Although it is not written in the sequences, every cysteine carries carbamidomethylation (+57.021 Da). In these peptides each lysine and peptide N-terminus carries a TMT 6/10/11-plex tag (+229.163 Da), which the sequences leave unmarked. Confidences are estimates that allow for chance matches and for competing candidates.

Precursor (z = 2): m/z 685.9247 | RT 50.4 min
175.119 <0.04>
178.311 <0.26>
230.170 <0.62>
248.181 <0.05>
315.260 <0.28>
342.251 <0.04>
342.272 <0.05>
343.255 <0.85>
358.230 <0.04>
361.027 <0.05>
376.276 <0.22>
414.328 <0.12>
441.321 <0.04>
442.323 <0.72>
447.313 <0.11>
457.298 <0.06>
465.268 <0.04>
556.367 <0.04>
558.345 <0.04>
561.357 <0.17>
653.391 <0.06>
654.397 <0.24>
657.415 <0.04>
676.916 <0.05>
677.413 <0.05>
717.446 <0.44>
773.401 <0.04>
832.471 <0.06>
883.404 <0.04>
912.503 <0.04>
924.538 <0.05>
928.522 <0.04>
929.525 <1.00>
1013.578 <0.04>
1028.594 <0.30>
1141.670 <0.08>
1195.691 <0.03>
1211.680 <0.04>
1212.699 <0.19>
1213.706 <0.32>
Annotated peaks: intact tag = 230.170; a1 = 315.260; b1 = 343.255; y1 = 376.276; a2 = 414.328; b2 = 442.323; y2 = 447.313; y7++ = 465.268; y3 = 561.357; b4 = 654.397; parent-H2O++ = 676.916; parent-NH3++ = 677.413; y5 = 717.446; y6 = 832.471; y7-NH3 = 912.503; b7 = 924.538; y7 = 929.525; y8 = 1028.594
Best match: IVPDGVNAK 99%
Molecular formula: C56[13C]8H109N13[15N]2O17
Calculated mass: 1369.8335 Da
Backbone bonds with an ion: 7 of 8
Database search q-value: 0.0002
Residues whose order the peaks leave open: G5-V6

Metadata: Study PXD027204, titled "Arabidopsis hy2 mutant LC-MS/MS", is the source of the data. The origin of the sample is Arabidopsis thaliana. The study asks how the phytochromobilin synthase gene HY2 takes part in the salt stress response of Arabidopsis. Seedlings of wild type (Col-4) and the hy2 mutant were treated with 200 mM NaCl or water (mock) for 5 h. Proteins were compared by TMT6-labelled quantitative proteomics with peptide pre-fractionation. Sample details: strain: Col-4; material: seedlings; genotype: wild type; medium: half-strength Murashige and Skoog, 1% sucrose, agar; fraction: 5. enzyme=trypsin. Mass spectrometer Orbitrap Fusion Lumos, fragmentation HCD.